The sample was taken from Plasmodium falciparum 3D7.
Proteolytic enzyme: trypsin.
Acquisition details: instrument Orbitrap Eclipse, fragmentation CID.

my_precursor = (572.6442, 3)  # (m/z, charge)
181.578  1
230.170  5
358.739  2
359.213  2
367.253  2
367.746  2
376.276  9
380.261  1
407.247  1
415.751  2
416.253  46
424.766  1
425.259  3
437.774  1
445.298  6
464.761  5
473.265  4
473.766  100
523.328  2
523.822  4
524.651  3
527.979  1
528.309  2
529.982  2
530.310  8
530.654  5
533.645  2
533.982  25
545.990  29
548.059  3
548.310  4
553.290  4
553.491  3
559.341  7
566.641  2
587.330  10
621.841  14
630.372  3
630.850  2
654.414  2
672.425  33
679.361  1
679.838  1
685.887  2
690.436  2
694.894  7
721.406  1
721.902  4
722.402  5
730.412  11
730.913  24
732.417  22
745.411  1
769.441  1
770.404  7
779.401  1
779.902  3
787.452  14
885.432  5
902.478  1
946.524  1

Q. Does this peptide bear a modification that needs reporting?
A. Yes, this peptide carries a TMT 6/10/11-plex tag on the N-terminus, a TMT 6/10/11-plex tag on K2, phosphorylation on S7 and a TMT 6/10/11-plex tag on K8.

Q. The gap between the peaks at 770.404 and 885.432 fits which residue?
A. gap=115.028; residue=aspartate (D); residue mass=115.027

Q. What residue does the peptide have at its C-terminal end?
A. K, lysine.

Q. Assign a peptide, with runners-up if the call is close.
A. (tmt)-EK(tmt)DDINS(ph)K(tmt) [high]

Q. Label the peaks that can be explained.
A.
473.766 → b4^2
416.253 → b3^2
672.425 → y4-H3PO4
787.452 → y5-H3PO4
621.841 → b7-H3PO4^2
587.330 → b6^2
376.276 → y1
530.310 → b5^2
559.341 → y3-H3PO4
770.404 → y4
445.298 → y2-H3PO4
464.761 → b4-H2O^2
230.170 → intact tag
885.432 → y5
630.372 → y7-H3PO4^2
359.213 → b1
358.739 → b2^2
566.641 → p-H2O^3
946.524 → b4
679.361 → y7^2
407.247 → b3-H2O^2
902.478 → y6-H3PO4